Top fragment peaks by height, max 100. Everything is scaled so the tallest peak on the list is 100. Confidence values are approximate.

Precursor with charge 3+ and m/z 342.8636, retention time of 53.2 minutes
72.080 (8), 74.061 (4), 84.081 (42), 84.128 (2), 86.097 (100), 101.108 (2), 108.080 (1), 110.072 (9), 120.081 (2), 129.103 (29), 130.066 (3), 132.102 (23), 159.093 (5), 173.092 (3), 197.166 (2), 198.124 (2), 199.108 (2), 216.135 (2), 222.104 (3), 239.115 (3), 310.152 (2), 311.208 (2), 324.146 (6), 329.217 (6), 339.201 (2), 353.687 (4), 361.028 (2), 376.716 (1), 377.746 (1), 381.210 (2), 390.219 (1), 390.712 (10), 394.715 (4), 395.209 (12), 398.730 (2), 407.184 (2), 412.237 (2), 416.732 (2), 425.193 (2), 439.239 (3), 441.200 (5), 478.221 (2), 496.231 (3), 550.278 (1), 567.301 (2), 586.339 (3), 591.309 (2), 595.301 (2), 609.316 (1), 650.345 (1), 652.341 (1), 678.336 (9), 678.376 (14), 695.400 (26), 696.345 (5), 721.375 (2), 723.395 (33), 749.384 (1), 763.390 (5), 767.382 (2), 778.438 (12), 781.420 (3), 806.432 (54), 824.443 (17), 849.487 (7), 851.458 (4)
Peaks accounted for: imm(T) (74.06) | imm(K-NH3) (84.08) | imm(L/I) (86.10) | a1 (101.11) | imm(H) (110.07) | y1 (132.10) | imm(W) (159.09) | internal TA (173.09) | b2-H2O (198.12) | b2-NH3 (199.11) | b2 (216.14) | internal HT (239.12) | internal HTA (310.15) | b3-H2O (311.21) | internal WH (324.15) | b3 (329.22) | b6-NH3^2+ (353.69) | internal WHT-H2O (407.18) | internal WHT (425.19) | b8-H2O^2+ (439.24) | internal AWHT (496.23) | b5 (586.34) | y5-H2O (609.32) | a6 (695.40) | b6 (723.40) | b7-H2O (806.43) | b7 (824.44)
Call: KSLAWHTAL
Estimated probability: 0.99
Monoisotopic mass: 1025.5658 Da; Precursor error: +3.1 ppm; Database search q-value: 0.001; Protein match: Rotatin (RTTN, Q86VV8); Protein positions: 1118-1126; Taxon: Homo sapiens; Observed mass: 1025.569 Da

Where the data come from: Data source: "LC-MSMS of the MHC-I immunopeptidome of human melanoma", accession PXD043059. The biological source of the sample is Homo sapiens. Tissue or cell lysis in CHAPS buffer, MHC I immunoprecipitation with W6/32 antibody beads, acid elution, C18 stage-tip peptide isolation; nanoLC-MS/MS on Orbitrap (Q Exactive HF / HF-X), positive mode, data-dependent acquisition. Experimental condition: extract: MHC class I immunoprecipitated peptides. Peptides analyzed as is, no protease digest.